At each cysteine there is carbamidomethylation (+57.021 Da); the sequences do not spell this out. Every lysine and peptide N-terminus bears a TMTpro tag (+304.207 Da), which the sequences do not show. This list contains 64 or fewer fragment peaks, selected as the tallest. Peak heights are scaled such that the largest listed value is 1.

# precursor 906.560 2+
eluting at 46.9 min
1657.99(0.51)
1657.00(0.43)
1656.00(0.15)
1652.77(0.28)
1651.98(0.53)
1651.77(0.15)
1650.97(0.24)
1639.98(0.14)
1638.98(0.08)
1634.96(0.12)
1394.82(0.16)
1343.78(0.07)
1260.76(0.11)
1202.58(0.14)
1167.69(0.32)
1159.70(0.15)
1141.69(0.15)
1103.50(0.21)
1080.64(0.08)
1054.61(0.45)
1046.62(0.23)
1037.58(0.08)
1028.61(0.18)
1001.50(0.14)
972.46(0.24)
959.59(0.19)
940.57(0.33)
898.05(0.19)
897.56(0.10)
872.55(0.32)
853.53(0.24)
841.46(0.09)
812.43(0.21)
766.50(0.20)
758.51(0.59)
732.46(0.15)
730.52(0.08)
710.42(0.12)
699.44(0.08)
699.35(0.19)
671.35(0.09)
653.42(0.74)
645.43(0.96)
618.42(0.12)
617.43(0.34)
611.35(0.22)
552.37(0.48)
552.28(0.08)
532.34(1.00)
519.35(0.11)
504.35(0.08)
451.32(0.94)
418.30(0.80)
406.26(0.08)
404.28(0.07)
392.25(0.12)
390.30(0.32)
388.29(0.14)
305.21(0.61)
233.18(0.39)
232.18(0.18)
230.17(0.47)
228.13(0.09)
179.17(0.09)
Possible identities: {"LNIINSSITTK": "99%"}
Molecular formula: C68[13C]14H144N16[15N]4O24; Theoretical neutral mass: 1811.1013 Da; Backbone bonds with an ion: 10 of 10; Protein: T-complex protein 1 subunit gamma (CCT3, P49368); Residues: 153-163; Measured neutral mass: 1811.105 Da; Specificity: one end was not made by the enzyme; Stretches of unproven order: none
Matched peaks:
451.32 → y1
552.37 → y2
653.42 → y3
766.50 → y4
853.53 → y5
940.57 → y6
1054.61 → y7
1167.69 → y8
1394.82 → y10
418.30 → b1
532.34 → b2
645.43 → b3
758.51 → b4
872.55 → b5
959.59 → b6
1046.62 → b7
1159.70 → b8
1260.76 → b9
1037.58 → y7-NH3
1028.61 → b7-H2O
1141.69 → b8-H2O
1343.78 → b10-H2O
390.30 → a1
504.35 → a2
617.43 → a3
730.52 → a4
897.56 → p-H2O++
898.05 → p-NH3++
228.13 → internal NI
305.21 → cleaved tag

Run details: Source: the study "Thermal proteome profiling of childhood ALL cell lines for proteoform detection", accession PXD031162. The analysed material came from Homo sapiens. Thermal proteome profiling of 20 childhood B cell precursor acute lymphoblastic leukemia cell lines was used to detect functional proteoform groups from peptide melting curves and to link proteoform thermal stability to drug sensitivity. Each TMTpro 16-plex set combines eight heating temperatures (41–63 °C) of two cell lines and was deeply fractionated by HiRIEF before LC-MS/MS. Conditions of this sample: material: cells; health: childhood B cell precursor acute lymphoblastic leukemia; extract: soluble protein after heat treatment; fraction: 56. Protein digestion was performed with trypsin. Fragment spectra were generated by HCD and measured on Q Exactive HF.